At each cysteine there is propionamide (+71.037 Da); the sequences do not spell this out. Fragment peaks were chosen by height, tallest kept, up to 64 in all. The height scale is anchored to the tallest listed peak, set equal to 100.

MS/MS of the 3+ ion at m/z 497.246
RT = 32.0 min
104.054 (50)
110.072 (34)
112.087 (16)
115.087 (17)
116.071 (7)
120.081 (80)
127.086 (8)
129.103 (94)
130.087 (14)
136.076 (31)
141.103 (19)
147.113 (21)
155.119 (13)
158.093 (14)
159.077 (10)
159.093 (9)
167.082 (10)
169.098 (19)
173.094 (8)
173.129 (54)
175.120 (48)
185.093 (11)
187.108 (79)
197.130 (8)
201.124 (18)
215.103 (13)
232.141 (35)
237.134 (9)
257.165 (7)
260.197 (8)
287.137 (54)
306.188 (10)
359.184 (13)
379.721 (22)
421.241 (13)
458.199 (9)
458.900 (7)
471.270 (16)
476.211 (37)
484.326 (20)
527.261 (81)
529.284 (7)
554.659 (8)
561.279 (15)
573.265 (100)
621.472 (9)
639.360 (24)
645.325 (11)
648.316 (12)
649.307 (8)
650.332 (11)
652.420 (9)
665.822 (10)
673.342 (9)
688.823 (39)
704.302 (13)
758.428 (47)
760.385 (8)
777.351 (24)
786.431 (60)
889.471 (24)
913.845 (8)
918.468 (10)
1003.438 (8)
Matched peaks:
mz,ion
573.265,y5
120.081,imm. F
786.431,b7
287.137,y5²⁺
173.129,a2
104.054,imm. M
175.120,y1
758.428,a7
688.823,y12²⁺
476.211,y4
232.141,y2
639.360,b6
169.098,PA internal
141.103,PA-CO internal
201.124,b2
112.087,imm. R-NH3
471.270,b4
158.093,y1-NH3
704.302,y6
458.199,y4-H2O
649.307,b12-H2O²⁺
Call: LSNRPAFMPS[Formyl]EGR
Probability: 90%
Mods: formylation on S10
Elemental formula: C63H100N20O20S
Theoretical neutral mass: 1488.7143 Da
Backbone bonds with an ion: 9 of 12
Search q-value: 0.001
Precursor neutral mass: 1488.716 Da

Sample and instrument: The sample was taken from Homo sapiens. The sample: material: primary hepatic stellate cells; treatment: vehicle (PBS); time: 1 h; extract: anti-His tag co-immunoprecipitation. The proteins were cleaved with trypsin. For these measurements the instrument was Orbitrap Fusion and fragmentation was done by HCD.